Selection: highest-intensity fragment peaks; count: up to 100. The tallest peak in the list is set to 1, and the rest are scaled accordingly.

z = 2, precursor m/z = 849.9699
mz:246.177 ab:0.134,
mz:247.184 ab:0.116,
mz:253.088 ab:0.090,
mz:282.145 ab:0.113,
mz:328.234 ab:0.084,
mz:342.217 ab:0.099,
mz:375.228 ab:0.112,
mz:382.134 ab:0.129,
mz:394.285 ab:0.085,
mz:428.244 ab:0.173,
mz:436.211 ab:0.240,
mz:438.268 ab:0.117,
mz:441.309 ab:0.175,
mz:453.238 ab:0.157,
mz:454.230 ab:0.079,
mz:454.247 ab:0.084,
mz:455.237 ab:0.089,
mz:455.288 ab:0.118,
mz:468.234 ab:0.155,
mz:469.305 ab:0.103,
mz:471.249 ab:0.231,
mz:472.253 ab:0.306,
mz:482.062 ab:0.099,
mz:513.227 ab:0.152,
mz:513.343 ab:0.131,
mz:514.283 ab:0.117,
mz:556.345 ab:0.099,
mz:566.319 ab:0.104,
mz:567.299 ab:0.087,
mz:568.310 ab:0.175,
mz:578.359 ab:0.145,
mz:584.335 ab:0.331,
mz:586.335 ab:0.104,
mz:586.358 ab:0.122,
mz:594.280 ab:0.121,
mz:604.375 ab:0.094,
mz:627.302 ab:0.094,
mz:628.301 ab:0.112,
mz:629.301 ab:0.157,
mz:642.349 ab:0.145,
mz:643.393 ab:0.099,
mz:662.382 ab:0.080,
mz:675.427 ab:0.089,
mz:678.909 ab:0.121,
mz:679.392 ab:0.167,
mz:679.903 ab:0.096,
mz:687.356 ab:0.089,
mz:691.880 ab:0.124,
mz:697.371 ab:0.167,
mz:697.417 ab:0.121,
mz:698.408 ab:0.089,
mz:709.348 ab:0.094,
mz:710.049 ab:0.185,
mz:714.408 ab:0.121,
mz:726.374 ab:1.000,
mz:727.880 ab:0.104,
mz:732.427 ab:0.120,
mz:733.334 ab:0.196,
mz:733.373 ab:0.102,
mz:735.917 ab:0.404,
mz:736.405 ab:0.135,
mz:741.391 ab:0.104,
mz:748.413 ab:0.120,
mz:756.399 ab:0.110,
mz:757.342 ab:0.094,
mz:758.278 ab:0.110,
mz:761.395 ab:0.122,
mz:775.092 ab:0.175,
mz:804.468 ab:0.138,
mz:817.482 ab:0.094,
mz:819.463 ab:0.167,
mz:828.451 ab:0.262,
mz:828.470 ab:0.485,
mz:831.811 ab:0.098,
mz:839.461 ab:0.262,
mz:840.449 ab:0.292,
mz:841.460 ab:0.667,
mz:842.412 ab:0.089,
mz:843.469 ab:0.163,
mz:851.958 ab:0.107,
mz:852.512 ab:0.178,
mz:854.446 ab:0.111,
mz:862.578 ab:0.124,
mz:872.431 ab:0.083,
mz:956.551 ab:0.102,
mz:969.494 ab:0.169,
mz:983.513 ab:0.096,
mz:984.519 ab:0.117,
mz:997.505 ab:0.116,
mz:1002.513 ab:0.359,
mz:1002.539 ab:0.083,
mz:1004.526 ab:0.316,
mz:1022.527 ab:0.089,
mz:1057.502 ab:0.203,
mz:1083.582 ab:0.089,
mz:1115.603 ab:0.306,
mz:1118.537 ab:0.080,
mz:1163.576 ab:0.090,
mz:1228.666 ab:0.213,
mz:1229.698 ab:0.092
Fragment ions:
m/z 246.177: y2 +VK
m/z 375.228: y3 +E
m/z 627.302: y5 +HD
m/z 726.374: y6 +V
m/z 839.461: y7 +I
m/z 1002.513: y8 +Y
m/z 1115.603: y9 +I
m/z 1228.666: y10 +I
m/z 735.917: y12^2+ +AK[Carbamyl]
m/z 471.249: b4
m/z 584.335: b5 +I
m/z 697.417: b6 +I
m/z 709.348: y6-17
m/z 984.519: y8-18
m/z 691.880: y11-17^2+
m/z 282.145: b3-18
m/z 453.238: b4-18
m/z 454.230: b4-17
m/z 566.319: b5-18
m/z 567.299: b5-17
m/z 843.469: b7-17
m/z 956.551: b8-17
m/z 841.460: precursor-17^2+
m/z 382.134: internal-HDE
Sequence: EVAK[Carbamyl]IIYIVHDEVK - strong, 90%
Mods: carbamylation on K4; Molecular formula: C78H127N19O23; Bond coverage: 9 of 13; Measured neutral mass: 1697.925 Da; Order taken from the database: E1-V2, A3-K4, H10-D11, V13-K14

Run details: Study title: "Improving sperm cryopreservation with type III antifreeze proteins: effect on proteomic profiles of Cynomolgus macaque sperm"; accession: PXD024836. The enzyme used for digestion was trypsin. The data come from timsTOF Pro.